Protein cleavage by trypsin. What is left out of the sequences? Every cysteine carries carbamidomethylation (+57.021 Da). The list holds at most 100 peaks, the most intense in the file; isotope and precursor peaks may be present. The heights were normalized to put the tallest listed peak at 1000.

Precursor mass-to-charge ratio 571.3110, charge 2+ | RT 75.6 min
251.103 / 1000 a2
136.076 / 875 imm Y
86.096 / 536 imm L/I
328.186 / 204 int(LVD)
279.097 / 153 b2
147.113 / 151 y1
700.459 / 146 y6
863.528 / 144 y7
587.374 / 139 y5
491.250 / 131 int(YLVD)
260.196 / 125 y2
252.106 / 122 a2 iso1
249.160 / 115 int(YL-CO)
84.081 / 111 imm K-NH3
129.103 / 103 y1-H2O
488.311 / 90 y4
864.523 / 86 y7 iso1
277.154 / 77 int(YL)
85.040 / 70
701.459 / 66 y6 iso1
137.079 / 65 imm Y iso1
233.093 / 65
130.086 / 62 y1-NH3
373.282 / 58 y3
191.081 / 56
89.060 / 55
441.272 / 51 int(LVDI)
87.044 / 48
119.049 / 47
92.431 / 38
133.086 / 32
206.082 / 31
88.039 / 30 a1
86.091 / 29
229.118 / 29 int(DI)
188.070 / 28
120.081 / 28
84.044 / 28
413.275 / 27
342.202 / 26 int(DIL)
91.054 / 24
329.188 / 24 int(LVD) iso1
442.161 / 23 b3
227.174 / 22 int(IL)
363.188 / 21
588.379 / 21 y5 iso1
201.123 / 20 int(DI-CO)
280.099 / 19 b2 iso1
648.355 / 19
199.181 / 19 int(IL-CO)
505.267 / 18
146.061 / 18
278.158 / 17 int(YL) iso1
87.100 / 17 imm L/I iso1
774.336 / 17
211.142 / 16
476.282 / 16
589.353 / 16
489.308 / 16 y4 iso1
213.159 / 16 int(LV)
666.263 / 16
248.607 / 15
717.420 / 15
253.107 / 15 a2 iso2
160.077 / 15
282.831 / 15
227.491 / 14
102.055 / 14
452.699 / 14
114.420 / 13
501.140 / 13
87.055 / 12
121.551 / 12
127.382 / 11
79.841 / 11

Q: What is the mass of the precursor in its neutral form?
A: First m/z − 1.00728, then × 2: 1140.607 Da.

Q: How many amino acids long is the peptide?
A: A total of 9 residues.

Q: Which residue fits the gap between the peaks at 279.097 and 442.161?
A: Gap 163.064: tyrosine (Y), residue mass 163.063.

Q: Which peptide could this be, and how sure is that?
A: DYYLVDILK
Estimated confidence: 99%

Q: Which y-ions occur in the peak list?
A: y1, y2, y3, y4, y5, y6 and y7.

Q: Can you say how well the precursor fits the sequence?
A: From the calculated m/z, 571.3106, an error of +0.7 ppm follows.

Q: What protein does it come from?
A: Nitrogen fixation protein NifU (nifU, A0A1V3ABQ3, Helicobacter pylori), residues 209 to 217 (shared; other genes: 31).